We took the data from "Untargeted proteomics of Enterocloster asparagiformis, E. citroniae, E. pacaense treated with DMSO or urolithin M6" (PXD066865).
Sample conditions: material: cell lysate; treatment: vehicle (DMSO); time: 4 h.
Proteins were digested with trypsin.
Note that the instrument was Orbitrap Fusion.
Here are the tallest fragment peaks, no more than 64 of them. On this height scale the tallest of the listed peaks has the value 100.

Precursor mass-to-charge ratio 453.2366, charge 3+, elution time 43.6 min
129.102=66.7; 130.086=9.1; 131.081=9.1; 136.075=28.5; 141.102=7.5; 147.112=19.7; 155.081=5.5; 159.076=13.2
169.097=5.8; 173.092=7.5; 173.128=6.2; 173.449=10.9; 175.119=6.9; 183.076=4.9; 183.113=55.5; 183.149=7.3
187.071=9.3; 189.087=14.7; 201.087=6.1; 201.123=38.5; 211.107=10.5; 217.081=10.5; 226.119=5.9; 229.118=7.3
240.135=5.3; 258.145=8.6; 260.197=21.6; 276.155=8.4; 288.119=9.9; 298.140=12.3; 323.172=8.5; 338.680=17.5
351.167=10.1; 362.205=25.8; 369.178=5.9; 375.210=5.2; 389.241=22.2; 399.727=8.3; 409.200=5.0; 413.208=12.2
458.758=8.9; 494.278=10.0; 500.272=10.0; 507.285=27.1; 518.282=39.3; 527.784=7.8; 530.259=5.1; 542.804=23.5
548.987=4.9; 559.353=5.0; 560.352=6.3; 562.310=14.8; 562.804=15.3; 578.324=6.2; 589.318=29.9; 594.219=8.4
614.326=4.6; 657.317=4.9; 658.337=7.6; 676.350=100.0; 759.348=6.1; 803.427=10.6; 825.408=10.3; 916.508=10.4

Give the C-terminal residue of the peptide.
That is lysine (K).

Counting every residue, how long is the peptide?
Peptide length = 12 residues.

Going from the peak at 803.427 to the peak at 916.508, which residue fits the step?
Gap of 113.081 observed, consistent with residue mass 113.084 for leucine or isoleucine (L/I).

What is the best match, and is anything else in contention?
SEQPLDEGIKNK
Match confidence: near certain, 99%
Could also be: none close

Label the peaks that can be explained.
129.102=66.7 y1-H2O; 130.086=9.1 y1-NH3; 131.081=9.1 y2 2+; 136.075=28.5 none; 141.102=7.5 none; 147.112=19.7 y1; 155.081=5.5 none; 159.076=13.2 none
169.097=5.8 none; 173.092=7.5 none; 173.128=6.2 none; 173.449=10.9 none; 175.119=6.9 none; 183.076=4.9 none; 183.113=55.5 none; 183.149=7.3 none
187.071=9.3 none; 189.087=14.7 a2; 201.087=6.1 none; 201.123=38.5 none; 211.107=10.5 none; 217.081=10.5 b2; 226.119=5.9 none; 229.118=7.3 none
240.135=5.3 none; 258.145=8.6 none; 260.197=21.6 none; 276.155=8.4 none; 288.119=9.9 none; 298.140=12.3 none; 323.172=8.5 none; 338.680=17.5 none
351.167=10.1 none; 362.205=25.8 none; 369.178=5.9 none; 375.210=5.2 none; 389.241=22.2 none; 399.727=8.3 none; 409.200=5.0 none; 413.208=12.2 none
458.758=8.9 y8 2+; 494.278=10.0 none; 500.272=10.0 none; 507.285=27.1 y9 2+; 518.282=39.3 none; 527.784=7.8 none; 530.259=5.1 none; 542.804=23.5 none
548.987=4.9 none; 559.353=5.0 y5; 560.352=6.3 none; 562.310=14.8 y10-H2O 2+; 562.804=15.3 y10-NH3 2+; 578.324=6.2 none; 589.318=29.9 none; 594.219=8.4 none
614.326=4.6 none; 657.317=4.9 none; 658.337=7.6 none; 676.350=100.0 none; 759.348=6.1 none; 803.427=10.6 y7; 825.408=10.3 none; 916.508=10.4 y8

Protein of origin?
CTP synthase (pyrG, A0A3E2VQX6, Enterocloster citroniae), residues 214 to 225.

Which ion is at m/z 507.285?
You are looking at y9 2+ at m/z 507.285, which corresponds to the last 9 residues (PLDEGIKNK), charge 2+.

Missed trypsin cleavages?
1, after K10.